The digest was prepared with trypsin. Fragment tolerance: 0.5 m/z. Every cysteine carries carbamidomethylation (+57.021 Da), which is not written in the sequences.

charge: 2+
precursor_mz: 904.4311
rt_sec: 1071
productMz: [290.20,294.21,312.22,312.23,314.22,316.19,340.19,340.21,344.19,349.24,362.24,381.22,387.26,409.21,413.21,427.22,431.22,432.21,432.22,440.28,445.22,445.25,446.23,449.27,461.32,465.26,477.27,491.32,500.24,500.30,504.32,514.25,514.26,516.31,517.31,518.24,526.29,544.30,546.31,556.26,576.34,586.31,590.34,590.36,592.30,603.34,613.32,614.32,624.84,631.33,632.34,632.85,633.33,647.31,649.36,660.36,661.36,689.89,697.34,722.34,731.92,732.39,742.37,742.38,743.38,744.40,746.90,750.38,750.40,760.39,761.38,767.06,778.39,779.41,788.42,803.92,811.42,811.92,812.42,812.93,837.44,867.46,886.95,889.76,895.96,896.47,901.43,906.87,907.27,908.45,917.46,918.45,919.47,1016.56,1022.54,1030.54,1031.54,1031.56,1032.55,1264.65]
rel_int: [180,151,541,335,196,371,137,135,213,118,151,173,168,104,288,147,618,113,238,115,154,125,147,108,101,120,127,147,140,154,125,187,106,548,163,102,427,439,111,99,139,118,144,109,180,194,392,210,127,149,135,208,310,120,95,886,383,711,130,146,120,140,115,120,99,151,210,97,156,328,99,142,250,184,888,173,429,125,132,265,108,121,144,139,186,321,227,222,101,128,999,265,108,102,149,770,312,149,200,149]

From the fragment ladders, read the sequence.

The 2+ precursor ion, m/z 904.4311, has neutral mass 1806.848 Da.

The y series goes from the C-terminus, and its starting value is water plus a proton (19.018):
y2 312.22: +293.20 = possibly H + R
y3 440.28: +128.06 = K/Q
y4 603.34: +163.06 = Y
y5 660.36: +57.02 = G
y6 788.42: +128.06 = K/Q
y7 917.46: +129.04 = E
y8 1030.54: +113.08 = L/I
y10 1264.65: +234.11 = possibly A + Y, or F + S, or H + P, or M(+15.99) + S
Beyond the last y ion, up to the whole peptide (MH+): 543.20 = a stretch that the mass alone does not identify

The b series is read from the N-terminus and starts from a proton (1.007):
b? 316.19: +315.18 = possibly E + W
b? 431.22: +115.03 = D
b? 544.30: +113.08 = L/I
b? 631.33: +87.03 = S
b? 778.39: +147.06 = F

From these steps alone: [315.18]DLSFLE(K/Q)GY(K/Q)[293.20]. Each L may be isoleucine.

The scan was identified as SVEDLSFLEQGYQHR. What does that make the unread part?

SVE accounts for the 315.18 gap (calc. 315.143).
HR accounts for the 293.20 gap (calc. 293.160).
Whole peptide: calculated 1806.854 Da, measured 1806.848.

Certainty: 0.99
Annotated peaks:
917.46: y7
788.42: y6
660.36: y5
1030.54: y8
431.22: b4
312.22: y2
544.30: b5
811.42: y13(2+)
526.29: b5-18
613.32: b6-18
661.36: y5+i
316.19: b3
760.39: b7-18
1031.54: y8+i
413.21: b4-18
918.45: y7+i
778.39: b7
614.32: b6-18+i
746.90: y12(2+)
632.85: y10(2+)
603.34: y4
294.21: y2-18
631.33: b6
1264.65: y10
586.31: y4-17
440.28: y3
432.21: b4+i
761.38: b7-18+i